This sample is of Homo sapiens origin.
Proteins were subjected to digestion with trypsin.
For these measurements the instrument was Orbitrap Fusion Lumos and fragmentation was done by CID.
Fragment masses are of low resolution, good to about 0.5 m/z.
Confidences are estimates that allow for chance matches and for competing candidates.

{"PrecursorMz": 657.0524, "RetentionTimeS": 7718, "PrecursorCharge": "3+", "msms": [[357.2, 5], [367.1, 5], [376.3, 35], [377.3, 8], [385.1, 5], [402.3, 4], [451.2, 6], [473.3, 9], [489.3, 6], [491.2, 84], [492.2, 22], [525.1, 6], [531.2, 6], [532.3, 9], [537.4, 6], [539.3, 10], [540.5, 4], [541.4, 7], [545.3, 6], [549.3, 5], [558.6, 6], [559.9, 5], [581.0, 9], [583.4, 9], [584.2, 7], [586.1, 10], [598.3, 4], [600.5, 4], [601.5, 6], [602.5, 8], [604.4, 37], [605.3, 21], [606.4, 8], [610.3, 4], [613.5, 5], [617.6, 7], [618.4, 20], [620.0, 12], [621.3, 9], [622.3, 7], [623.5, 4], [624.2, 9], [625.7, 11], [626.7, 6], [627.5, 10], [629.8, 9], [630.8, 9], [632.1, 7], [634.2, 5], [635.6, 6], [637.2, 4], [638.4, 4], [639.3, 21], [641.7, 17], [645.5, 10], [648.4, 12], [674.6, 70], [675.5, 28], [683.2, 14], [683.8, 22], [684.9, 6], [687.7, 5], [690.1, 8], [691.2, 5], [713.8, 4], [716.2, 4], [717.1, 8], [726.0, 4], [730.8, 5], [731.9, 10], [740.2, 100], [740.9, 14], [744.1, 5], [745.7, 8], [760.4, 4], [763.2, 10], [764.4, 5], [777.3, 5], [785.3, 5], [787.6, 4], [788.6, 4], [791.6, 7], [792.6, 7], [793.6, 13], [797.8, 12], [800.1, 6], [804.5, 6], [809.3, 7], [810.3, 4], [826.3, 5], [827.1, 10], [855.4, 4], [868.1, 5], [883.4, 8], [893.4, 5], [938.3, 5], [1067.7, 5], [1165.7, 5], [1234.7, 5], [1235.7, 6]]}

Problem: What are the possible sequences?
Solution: IASLPVEVQEVSLLDK(tmt) [0.99]

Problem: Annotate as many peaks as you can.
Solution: b14^2 (740.2) | y2 (491.2) | b13-H2O^2 (674.6) | y3 (604.4) | y1 (376.3) | b13^2 (683.8) | y2 isotope (492.2) | b15^2 (797.8) | y2-H2O (473.3) | y9^2 (630.8) | b11^2 (583.4) | y8^2 (581.0) | y1 isotope (377.3) | y5 (804.5) | b11 (1165.7) | b4 (385.1)